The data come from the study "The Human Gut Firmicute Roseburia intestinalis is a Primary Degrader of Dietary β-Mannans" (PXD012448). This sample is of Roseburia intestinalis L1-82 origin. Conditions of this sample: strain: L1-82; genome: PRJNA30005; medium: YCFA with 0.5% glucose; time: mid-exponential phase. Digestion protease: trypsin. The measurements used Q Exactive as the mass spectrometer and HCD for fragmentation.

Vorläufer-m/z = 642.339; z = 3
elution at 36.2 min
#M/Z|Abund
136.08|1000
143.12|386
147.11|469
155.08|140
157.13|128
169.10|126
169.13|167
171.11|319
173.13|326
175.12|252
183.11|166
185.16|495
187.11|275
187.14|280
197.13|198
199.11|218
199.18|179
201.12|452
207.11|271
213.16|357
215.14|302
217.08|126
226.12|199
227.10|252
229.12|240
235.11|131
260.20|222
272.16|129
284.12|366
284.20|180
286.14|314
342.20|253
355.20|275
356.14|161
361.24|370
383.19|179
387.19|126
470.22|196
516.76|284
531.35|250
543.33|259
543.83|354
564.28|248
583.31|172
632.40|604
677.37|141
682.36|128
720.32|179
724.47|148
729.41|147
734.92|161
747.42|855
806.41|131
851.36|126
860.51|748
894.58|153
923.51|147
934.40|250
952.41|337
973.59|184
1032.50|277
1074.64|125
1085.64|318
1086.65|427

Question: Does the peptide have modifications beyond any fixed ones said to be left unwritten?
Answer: Yes, as follows: oxidation on M4.

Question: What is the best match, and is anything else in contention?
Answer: ISEM[Oxidation]KDMTILDTGLTIK
Certainty: strong

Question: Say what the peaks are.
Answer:
y7	747.42
y8	860.51
y6	632.40
y1	147.11
b2	201.12
y3	361.24
b8	952.41
a2	173.13
int ILD	342.20
b8-H2O	934.40
y5	531.35
y2	260.20
y9	973.59
b6	720.32
b2-H2O	183.11
y7-H2O	729.41
int TGL	272.16
int LDTG	387.19
b7	851.36
y10	1074.64